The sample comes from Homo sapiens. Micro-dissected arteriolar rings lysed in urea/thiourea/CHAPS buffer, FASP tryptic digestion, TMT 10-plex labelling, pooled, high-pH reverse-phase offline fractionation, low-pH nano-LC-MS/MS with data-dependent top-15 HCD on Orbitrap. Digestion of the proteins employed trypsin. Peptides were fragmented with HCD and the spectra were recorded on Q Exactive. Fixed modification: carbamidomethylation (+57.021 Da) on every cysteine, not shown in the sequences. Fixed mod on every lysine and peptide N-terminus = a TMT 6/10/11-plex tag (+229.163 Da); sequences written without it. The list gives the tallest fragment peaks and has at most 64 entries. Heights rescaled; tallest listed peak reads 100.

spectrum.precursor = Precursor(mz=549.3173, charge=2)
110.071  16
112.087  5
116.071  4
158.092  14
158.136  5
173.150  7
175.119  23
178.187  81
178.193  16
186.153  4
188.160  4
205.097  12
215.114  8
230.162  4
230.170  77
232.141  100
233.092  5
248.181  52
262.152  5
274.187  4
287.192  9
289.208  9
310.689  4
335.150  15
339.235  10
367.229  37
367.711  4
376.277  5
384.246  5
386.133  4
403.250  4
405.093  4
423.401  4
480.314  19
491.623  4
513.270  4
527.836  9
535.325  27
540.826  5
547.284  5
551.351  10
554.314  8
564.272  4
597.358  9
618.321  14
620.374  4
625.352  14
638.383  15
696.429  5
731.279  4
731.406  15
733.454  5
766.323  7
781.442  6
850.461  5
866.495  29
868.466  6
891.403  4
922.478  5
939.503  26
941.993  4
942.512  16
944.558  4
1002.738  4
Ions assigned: imm H (110.071), imm R-NH3 (112.087), y1-NH3 (158.092), y1 (175.119), y2-NH3 (215.114), intact tag (230.170), y2 (232.141), b4-H2O++ (310.689), a1 (339.235), b1 (367.229), b2 (480.314), y5 (547.284), b3 (551.351), y6 (618.321), b4-H2O (620.374), b4 (638.383), y7 (731.406), b5-H2O (733.454), b6 (866.495)
What it could be:
1) HIASIDGR (very strong, 99%)
Theoretical neutral mass: 1096.6192 Da
Precursor error: +0.8 ppm
Matched intensity: 48%
Species: Homo sapiens
Residues the ladder does not order: I5-D6